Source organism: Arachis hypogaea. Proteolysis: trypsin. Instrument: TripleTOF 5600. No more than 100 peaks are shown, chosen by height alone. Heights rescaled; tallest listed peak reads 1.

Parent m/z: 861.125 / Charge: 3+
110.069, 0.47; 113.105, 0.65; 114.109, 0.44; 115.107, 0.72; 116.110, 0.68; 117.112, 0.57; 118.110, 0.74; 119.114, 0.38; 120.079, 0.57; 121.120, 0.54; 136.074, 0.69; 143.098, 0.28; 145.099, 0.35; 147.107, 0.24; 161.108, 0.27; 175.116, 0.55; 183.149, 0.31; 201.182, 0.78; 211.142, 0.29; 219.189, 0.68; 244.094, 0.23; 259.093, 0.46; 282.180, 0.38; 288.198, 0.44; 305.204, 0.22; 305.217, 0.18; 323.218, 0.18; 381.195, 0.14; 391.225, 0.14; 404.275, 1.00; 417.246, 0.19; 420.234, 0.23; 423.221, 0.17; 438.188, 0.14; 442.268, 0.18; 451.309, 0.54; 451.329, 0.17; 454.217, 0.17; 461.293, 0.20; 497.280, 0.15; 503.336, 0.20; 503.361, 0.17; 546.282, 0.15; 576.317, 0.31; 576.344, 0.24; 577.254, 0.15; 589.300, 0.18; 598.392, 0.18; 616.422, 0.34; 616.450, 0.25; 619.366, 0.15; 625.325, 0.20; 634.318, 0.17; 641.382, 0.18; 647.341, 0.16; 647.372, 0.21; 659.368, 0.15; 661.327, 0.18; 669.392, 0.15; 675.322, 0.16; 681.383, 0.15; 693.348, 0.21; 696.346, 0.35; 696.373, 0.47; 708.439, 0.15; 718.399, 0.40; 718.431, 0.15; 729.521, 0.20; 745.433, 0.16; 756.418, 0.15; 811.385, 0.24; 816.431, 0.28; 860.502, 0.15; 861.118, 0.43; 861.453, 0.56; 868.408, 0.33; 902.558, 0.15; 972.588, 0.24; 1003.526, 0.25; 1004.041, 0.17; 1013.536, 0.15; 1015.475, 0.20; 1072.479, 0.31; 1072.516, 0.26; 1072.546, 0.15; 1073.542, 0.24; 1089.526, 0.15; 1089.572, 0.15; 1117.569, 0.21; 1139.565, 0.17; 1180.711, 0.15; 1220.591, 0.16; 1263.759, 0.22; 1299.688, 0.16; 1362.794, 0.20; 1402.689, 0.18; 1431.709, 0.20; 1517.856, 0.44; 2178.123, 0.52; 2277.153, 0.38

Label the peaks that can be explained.
113.105,reporter ion
114.109,reporter ion
115.107,reporter ion
116.110,reporter ion
117.112,reporter ion
118.110,reporter ion
119.114,reporter ion
121.120,reporter ion
136.074,imm Y
175.116,y1
244.094,GDA internal
282.180,APL internal
288.198,y2
404.275,b1
417.246,y3
461.293,b2
576.317,b3
589.300,y9++
619.366,a4
647.372,b4
718.399,b5
816.431,y6
861.118,prec+++
861.453,prec+++ isotope
1003.526,y17++
1089.526,y19++
1402.689,y11-NH3
2178.123,y19
2277.153,b18-NH3

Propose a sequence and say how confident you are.
(itraq8)-VGDAAPLAYIEFVDRENELR - near certain

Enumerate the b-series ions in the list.
b1, b2, b3, b4 and b5.

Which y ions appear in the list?
y1, y2, y3, y6, y9, y17 and y19.

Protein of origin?
Ribosomal protein L17 (Ahy_A09g045902, A0A445BNE4), residues 101 to 120 (not unique: other genes encoding it, 1).